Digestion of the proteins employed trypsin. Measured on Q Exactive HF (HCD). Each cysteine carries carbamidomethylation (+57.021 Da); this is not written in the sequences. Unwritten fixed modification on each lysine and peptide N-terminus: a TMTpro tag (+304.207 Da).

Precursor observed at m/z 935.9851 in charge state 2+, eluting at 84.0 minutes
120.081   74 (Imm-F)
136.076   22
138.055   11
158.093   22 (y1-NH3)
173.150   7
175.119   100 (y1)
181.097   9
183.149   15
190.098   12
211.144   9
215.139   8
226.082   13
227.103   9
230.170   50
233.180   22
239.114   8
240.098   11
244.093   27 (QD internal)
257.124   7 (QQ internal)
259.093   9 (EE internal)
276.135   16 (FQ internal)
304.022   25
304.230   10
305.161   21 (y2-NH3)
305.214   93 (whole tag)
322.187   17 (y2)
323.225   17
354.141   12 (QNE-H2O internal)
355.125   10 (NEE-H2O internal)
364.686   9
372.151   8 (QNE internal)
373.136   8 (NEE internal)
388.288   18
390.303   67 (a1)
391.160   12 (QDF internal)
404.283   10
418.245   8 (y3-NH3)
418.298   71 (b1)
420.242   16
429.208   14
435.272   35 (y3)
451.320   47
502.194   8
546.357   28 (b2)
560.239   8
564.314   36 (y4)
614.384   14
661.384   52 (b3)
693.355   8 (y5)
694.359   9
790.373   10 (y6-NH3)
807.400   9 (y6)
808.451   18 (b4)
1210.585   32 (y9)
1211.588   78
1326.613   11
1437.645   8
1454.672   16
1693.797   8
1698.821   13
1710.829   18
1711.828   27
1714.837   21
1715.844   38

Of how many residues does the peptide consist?
Residues: 12.

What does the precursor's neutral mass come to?
1869.956 Da; that is (m/z − 1.00728) times 2.

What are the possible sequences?
IQDFQQNEELFR
Reliability: 0.99

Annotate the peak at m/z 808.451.
That peak, m/z 808.451, is b4: the first 4 residues (IQDF), charge 1+.

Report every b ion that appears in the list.
b1, b2, b3 and b4.

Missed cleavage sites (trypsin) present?
No site was missed.

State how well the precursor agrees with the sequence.
The deviation from the calculated m/z of 935.9846 is +0.6 ppm.